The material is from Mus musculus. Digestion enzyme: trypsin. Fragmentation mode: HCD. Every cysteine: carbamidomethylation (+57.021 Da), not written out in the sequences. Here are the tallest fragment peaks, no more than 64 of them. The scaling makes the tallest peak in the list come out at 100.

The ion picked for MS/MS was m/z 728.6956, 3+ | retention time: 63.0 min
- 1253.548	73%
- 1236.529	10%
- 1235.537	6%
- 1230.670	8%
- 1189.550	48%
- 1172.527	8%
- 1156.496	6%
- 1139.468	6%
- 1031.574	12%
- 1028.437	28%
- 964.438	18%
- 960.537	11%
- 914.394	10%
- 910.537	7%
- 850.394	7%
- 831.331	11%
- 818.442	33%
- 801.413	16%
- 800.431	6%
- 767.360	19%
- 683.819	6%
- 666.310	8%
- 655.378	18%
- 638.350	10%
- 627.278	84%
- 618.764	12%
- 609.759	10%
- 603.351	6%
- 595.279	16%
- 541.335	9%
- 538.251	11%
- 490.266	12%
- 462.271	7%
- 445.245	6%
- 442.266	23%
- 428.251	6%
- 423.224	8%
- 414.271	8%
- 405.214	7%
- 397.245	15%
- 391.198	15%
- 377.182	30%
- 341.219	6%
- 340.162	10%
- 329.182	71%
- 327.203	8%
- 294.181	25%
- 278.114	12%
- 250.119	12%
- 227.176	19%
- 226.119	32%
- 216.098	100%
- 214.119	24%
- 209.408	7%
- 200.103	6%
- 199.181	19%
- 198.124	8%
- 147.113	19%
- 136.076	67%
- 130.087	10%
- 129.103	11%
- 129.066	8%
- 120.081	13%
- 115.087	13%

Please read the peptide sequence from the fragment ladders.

The precursor, m/z 728.6956 with charge state 3+, has neutral mass 2183.065 Da.

From a start of water plus a proton (19.018), the y ions read from the C-terminal end:
y1 147.113: +128.095 = K
y2 294.181: +147.068 = F
y3 423.224: +129.043 = E
y4 538.251: +115.027 = D
y5 666.310: +128.059 = Q
y6 767.360: +101.050 = T
y7 914.394: +147.034 = M(+15.99)
y8 1028.437: +114.043 = N
y9 1156.496: +128.059 = Q
y10 1253.548: +97.052 = P
From the last y ion to the whole peptide (MH+): 930.52 = an unresolved gap

b ions in order from the N-terminus, measured from a proton (1.007):
b2 216.098: +215.091 = a gap that fits N + T, or Q + S (order open)
b3 329.182: +113.084 = L/I
b4 442.266: +113.084 = L/I
b5 541.335: +99.069 = V
b6 655.378: +114.043 = N
b7 818.442: +163.064 = Y

Between the cleavages of b 818.442 and y 1253.548, by the precursor mass: 113.09 = L/I

Combined: [gap 215.091]LLVNYLPQNM[Oxidation]TQDEFK. These steps give only the mass of each gap. Each L may be isoleucine.

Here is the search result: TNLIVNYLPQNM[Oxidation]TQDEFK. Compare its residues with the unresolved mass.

TN accounts for the 215.091 gap (calc. 215.091).
Calculated mass 2183.057 Da; observed 2183.065 Da.

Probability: 99%
Fragment assignments:
120.08,imm. F
129.10,y1-H2O
130.09,y1-NH3
136.08,imm. Y
147.11,y1
198.12,internal PQ-CO
199.18,internal LI-CO
214.12,internal VN
216.10,b2
226.12,internal PQ
227.18,internal LI
250.12,internal NY-CO
278.11,internal NY
294.18,y2
327.20,internal IVN
329.18,b3
340.16,internal PQN
341.22,internal NLI
377.18,internal VNY
391.20,internal NYL
405.21,y3-H2O
414.27,a4
423.22,y3
442.27,b4
490.27,internal IVNY
538.25,y4
541.34,b5
595.28,y10-CH4SO(2+)
618.76,y10-NH3(2+)
627.28,y10(2+)
638.35,b6-NH3
655.38,b6
666.31,y5
683.82,y11(2+)
767.36,y6
800.43,b7-H2O
801.41,b7-NH3
818.44,b7
850.39,y7-CH4SO
914.39,y7
964.44,y8-CH4SO
1028.44,y8
1139.47,y9-NH3
1156.50,y9
1189.55,y10-CH4SO
1235.54,y10-H2O
1236.53,y10-NH3
1253.55,y10